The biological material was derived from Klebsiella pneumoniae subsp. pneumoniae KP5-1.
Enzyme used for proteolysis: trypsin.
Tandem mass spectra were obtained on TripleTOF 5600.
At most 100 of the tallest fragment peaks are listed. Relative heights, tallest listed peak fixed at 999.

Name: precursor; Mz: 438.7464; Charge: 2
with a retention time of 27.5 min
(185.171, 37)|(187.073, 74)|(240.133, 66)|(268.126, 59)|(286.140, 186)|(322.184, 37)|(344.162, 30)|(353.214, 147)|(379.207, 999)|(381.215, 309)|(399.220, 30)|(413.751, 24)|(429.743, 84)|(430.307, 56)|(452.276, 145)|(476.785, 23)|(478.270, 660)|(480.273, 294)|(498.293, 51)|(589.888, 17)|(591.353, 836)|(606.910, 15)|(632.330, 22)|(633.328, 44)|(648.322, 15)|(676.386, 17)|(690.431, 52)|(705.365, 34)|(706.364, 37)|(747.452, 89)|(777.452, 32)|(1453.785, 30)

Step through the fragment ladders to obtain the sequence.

A precursor at m/z 438.7464 with charge 2+ means a neutral mass of 875.478 Da.

y ions in order from the C-terminus, measured from water plus a proton (19.018):
y2 322.184: +303.166 = possibly F + R
y3 379.207: +57.023 = G
y4 478.270: +99.063 = V
y5 591.353: +113.083 = L/I
y6 690.431: +99.078 = V
y7 747.452: +57.021 = G
Step from the final y ion to the whole peptide (MH+): 129.03 = E

We read the b series from the N-terminus, starting from a proton (1.007):
b? 187.073: +186.066 = possibly W, or A + D, or E + G
b? 286.140: +99.067 = V
b? 399.220: +113.080 = L/I
b? 498.293: +99.073 = V
The gap from the last b ion to the whole peptide (MH+, less water) is 360.18, which corresponds to an unread stretch

So far the sequence reads EGVLVG[gap 303.166], with masses in place of the unread parts. L stands for leucine or isoleucine, which have the same mass.

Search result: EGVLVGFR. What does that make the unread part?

The gap of 303.166 is FR, calculated 303.170.
The whole peptide comes to 875.487 Da, against 875.478 measured.

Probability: 99%
Marked peaks: 322.18 is y2 +FR; 379.21 is y3 +G; 478.27 is y4 +V; 591.35 is y5 +L; 690.43 is y6 +V; 747.45 is y7 +G; 187.07 is b2 +EG; 286.14 is b3 +V; 399.22 is b4 +L; 498.29 is b5 +V; 268.13 is b3-H2O; 381.22 is b4-H2O; 480.27 is b5-H2O; 429.74 is prec-H2O^2+